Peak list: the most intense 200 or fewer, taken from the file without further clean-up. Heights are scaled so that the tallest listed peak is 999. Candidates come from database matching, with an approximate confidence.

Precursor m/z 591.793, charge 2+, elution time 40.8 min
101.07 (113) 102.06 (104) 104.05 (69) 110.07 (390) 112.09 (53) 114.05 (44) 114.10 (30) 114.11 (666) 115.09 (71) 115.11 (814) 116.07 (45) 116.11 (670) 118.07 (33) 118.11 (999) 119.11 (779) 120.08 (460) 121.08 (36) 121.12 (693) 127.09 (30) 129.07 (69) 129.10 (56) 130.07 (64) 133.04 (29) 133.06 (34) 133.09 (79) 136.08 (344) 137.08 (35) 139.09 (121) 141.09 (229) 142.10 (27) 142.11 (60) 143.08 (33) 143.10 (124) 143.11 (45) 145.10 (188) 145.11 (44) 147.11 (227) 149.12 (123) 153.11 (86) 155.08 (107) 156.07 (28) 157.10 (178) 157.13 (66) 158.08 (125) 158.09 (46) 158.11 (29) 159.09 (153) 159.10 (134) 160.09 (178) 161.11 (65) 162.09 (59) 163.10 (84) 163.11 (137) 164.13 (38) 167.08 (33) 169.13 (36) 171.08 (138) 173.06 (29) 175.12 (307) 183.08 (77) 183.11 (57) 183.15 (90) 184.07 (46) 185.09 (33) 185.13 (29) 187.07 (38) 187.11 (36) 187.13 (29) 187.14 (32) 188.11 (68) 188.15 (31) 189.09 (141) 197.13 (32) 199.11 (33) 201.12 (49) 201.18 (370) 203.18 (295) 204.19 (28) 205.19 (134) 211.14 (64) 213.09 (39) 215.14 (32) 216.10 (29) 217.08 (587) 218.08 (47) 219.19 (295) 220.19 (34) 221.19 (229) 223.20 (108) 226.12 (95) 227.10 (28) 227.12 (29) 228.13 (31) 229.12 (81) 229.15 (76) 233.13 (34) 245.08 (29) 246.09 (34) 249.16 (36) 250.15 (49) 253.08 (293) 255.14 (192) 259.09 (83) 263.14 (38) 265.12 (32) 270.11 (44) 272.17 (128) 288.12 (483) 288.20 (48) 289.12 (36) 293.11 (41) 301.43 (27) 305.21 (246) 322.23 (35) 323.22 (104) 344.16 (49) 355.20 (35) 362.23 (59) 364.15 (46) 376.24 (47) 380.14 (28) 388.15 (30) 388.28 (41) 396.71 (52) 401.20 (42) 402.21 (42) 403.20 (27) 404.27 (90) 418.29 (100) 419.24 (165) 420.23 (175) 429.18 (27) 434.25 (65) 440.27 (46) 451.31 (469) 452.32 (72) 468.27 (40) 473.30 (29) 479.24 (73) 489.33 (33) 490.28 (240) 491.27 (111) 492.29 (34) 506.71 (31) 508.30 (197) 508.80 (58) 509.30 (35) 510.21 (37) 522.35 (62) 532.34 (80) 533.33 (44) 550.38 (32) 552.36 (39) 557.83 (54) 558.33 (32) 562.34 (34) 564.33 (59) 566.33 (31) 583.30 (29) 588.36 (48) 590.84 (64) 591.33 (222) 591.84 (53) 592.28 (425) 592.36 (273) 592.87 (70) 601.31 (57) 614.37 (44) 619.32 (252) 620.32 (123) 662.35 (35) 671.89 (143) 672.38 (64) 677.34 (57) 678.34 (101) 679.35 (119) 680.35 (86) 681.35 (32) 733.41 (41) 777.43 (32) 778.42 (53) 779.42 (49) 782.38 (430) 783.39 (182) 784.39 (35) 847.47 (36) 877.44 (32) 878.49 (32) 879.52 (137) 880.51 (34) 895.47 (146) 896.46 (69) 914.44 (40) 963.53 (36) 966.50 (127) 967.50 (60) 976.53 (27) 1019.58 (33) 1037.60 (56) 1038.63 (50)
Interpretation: TDALYEAFPR
Match probability: 99%
Competing matches: -
Mods: none
Monoisotopic mass: 1181.5717 Da
Cleavages seen: 8 of 9
Species: Penaeus vannamei
Interpreted peaks:
- 175.12: y1
- 272.17: y2
- 419.24: y3
- 490.28: y4
- 619.32: y5
- 782.38: y6
- 895.47: y7
- 966.50: y8
- 217.08: b2
- 288.12: b3
- 401.20: b4
- 158.09: y1-NH3
- 255.14: y2-NH3
- 402.21: y3-NH3
- 601.31: y5-H2O
- 270.11: b3-H2O
- 189.09: a2
- 364.15: YEA internal
- 102.06: immonium E
- 112.09: immonium R-NH3
- 136.08: immonium Y
- 114.10: tag reporter
- 114.11: tag reporter
- 115.11: tag reporter
- 116.11: tag reporter
- 118.11: tag reporter
- 119.11: tag reporter
- 121.12: tag reporter
- 137.08: immonium Y isotope
- 218.08: b2 isotope
- 289.12: b3 isotope
- 620.32: y5 isotope
- 783.39: y6 isotope
- 784.39: y6 2nd isotope
- 896.46: y7 isotope
- 967.50: y8 isotope

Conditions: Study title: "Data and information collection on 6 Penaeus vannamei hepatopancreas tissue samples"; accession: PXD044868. Organism(s): Penaeus vannamei. Sample conditions: material: hepatopancreas; treatment: white spot syndrome virus infection; time: 12 h post infection. The peptides result from digestion with trypsin. Instrument = Q Exactive HF.